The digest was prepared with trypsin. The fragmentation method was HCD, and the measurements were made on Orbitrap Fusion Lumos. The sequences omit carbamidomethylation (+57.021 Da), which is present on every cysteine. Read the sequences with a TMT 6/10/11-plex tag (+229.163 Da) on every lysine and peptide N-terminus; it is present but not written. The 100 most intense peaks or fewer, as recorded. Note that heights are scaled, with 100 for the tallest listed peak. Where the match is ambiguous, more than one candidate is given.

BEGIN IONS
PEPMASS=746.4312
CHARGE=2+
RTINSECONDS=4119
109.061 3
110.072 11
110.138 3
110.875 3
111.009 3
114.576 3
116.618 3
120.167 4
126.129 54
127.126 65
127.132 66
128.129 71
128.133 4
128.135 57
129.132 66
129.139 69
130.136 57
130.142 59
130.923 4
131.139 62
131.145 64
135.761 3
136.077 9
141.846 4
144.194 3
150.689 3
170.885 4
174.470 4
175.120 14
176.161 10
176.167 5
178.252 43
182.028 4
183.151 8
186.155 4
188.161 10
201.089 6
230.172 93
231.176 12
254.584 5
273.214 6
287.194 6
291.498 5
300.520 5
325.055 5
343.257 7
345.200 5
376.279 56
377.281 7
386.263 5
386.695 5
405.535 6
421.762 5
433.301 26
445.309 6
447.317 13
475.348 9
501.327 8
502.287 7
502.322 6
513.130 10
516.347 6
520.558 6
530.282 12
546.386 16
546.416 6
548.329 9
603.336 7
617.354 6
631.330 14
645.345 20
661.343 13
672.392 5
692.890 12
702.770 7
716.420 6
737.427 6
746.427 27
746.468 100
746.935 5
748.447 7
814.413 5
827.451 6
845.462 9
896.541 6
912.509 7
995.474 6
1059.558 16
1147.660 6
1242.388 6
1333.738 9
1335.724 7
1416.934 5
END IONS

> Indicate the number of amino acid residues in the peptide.
It has 10 residues.

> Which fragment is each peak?
376.279 y1+ +K | 433.301 y2+ +G | 548.329 y3+ +D | 748.447 y5+ +TV | 1147.660 y9+ | 345.200 b1+ +D | 530.282 b3+ +GQ | 631.330 b4+ +T | 845.462 b6+ +IT | 1059.558 b8+ +VD | 827.451 b6-H2O+ | 502.287 a3+ | 603.336 a4+ | 737.427 precursor-H2O++ | 746.427 precursor++ | 230.172 whole tag | 126.129 tag reporter | 127.126 tag reporter | 127.132 tag reporter | 128.129 tag reporter | 128.133 tag reporter | 128.135 tag reporter | 129.132 tag reporter | 129.139 tag reporter | 130.136 tag reporter | 130.142 tag reporter | 131.139 tag reporter | 131.145 tag reporter | 231.176 whole tag isotope | 377.281 y1+ isotope | 746.935 precursor++ isotope

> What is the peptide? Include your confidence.
DGQTITVDGK
ID confidence: confident, 99%

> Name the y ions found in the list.
y1, y2, y3, y5 and y9.

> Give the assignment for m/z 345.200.
The signal at m/z 345.200 corresponds to b1+, namely the first residue (D), charge 1+.

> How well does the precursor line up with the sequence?
The mass error is +8.9 ppm, as the calculated m/z is 746.4246.

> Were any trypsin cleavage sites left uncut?
No missed sites.